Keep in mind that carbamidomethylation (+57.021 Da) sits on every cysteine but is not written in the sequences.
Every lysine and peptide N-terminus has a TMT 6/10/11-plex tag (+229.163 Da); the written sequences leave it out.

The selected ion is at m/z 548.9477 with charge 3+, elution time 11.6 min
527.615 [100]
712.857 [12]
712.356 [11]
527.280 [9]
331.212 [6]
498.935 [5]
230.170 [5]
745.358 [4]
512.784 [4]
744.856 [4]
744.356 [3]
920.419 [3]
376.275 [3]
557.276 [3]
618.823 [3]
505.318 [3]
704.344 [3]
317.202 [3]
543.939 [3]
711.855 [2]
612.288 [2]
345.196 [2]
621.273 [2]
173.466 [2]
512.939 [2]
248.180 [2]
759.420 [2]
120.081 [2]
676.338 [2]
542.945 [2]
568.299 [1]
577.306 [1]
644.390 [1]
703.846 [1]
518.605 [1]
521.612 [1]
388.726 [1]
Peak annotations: 376.275 = y1 +K, 505.318 = y2 +E, 331.212 = y3++ +R, 388.726 = y4++ +D, 512.784 = y6++ +FT, 577.306 = y7++ +E, 345.196 = b1 +D, 621.273 = b3 +M[+15.9949]E, 644.390 = y3-NH3, 759.420 = y4-NH3, 568.299 = y7-H2O++, 557.276 = b3-CH4SO, 704.344 = b4-CH4SO, 920.419 = b6-CH4SO, 317.202 = a1, 527.615 = prec-CH4SO+++, 542.945 = prec-H2O+++, 120.081 = immonium F, 230.170 = cleaved tag
Potential peptides: {"DM[+15.9949]EFTDREK": "secure, 99%"}
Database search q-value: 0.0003 | Protein match: coproporphyrinogen oxidase (CTHT_0005000, G0RY10) | Measured neutral mass: 1643.821 Da | Residues the ladder does not order: F4-T5

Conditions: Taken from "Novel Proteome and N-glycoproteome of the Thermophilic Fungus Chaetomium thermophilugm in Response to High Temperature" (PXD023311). The biological material was derived from Thermochaetoides thermophila. Conditions of this sample: strain: CGMCC 3.17990; material: mycelium; medium: CCM medium; time: 3 days growth; temperature: 30, 50 and 55 °C mixed in one TMT set; fraction: 4. Proteolytic enzyme: trypsin. Instrument: Q Exactive Plus, HCD.